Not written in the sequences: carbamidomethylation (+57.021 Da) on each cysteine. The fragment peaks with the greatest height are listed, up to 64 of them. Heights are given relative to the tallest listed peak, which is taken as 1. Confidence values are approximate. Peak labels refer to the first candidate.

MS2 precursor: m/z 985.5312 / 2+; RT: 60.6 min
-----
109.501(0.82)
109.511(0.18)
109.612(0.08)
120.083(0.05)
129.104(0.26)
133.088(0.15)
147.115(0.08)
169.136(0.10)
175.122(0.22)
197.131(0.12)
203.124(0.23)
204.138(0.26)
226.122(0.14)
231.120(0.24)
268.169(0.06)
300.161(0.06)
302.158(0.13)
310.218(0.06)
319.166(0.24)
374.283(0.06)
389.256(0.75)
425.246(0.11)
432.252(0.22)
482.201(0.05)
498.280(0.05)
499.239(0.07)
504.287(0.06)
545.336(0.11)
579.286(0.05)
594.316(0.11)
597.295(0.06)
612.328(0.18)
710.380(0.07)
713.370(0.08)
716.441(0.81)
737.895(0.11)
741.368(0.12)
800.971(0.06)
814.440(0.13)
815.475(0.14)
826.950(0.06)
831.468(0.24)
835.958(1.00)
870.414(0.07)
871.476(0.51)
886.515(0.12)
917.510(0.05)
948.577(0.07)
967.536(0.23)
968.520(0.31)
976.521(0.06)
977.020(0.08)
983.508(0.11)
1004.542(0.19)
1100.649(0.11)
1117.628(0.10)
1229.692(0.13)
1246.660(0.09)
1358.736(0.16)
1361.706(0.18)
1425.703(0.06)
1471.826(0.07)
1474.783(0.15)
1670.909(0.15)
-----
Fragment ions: {"y1": 147.115, "y2": 204.138, "y3": 319.166, "y4": 432.252, "y5": 545.336, "y8": 815.475, "y9": 886.515, "y11": 1100.649, "y12": 1229.692, "y13": 1358.736, "y14": 1471.826, "b4": 499.239, "b5": 612.328, "b6": 741.368, "b7": 870.414, "b8": 983.508, "b13²⁺": 713.370, "y1-H2O": 129.104, "b5-H2O": 594.316, "parent-H2O²⁺": 976.521, "parent-NH3²⁺": 977.020}
Peptide call: CLN[Ammonia-loss]KLEEITAGNVIIDGK (75%)
Precursor neutral mass: 1969.048 Da

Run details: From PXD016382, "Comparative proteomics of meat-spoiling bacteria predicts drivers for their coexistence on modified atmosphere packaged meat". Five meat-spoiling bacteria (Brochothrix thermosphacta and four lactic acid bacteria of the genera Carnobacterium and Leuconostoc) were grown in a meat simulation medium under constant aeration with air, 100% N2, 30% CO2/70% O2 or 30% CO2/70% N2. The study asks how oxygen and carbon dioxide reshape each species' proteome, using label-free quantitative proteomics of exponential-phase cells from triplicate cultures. Recorded for this sample: material: bacterial cells; medium: meat simulation medium; time: exponential growth phase. Digest: trypsin. Which instrument and fragmentation? Q Exactive HF-X and HCD.